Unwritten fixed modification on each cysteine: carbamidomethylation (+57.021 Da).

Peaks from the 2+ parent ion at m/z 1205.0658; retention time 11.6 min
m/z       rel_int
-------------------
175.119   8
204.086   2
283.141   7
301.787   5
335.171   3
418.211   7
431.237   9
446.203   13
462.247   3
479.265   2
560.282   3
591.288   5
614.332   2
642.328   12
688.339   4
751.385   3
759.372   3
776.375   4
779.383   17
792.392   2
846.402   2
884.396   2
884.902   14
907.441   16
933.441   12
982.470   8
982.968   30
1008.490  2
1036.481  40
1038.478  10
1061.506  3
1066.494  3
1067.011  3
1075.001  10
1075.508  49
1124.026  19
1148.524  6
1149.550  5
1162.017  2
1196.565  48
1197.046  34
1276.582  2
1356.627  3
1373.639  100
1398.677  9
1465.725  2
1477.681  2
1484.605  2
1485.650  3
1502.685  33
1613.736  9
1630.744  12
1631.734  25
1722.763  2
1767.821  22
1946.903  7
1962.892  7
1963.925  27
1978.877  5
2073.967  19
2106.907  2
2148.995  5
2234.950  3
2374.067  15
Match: YPGQPVHQEPQSQSSAQEQQR
Estimated probability: 0.99
Elemental formula: C100H153N33O37 | Error: +2.7 ppm | Bond coverage: 17 of 20 | Species: Sordaria macrospora | Order not fixed by the main ion series: Y1-P2, G3-Q4, P5-V6
Marked peaks: 175.119 is y1 | 431.237 is y3 | 560.282 is y4 | 688.339 is y5 | 759.372 is y6 | 846.402 is y7 | 933.441 is y8 | 1061.506 is y9 | 1148.524 is y10 | 1276.582 is y11 | 1373.639 is y12 | 1502.685 is y13 | 1630.744 is y14 | 1767.821 is y15 | 884.396 is y15²⁺ | 1963.925 is y17 | 982.470 is y17²⁺ | 2148.995 is y19 | 1075.001 is y19²⁺ | 446.203 is b4 | 642.328 is b6 | 779.383 is b7 | 907.441 is b8 | 1036.481 is b9 | 1978.877 is b18 | 2106.907 is b19 | 1356.627 is y12-NH3 | 1485.650 is y13-NH3 | 1613.736 is y14-NH3 | 1946.903 is y17-NH3 | 2073.967 is y18-H2O | 1066.494 is y19-NH3²⁺ | 418.211 is a4 | 614.332 is a6 | 751.385 is a7 | 1008.490 is a9 | 1196.565 is precursor-NH3²⁺ | 283.141 is internal-PGQ | 462.247 is internal-QPVH | 591.288 is internal-PVHQE

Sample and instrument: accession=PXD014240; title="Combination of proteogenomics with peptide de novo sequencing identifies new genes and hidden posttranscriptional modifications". Sample from Sordaria macrospora. Recorded for this sample: strain: R19027 (wild type); genotype: wild type; genome: PRJNA391581; material: mycelium; time: 7 days; medium: BMM liquid medium; method: trypsin digestion, pH 8. Digestion of the proteins employed trypsin.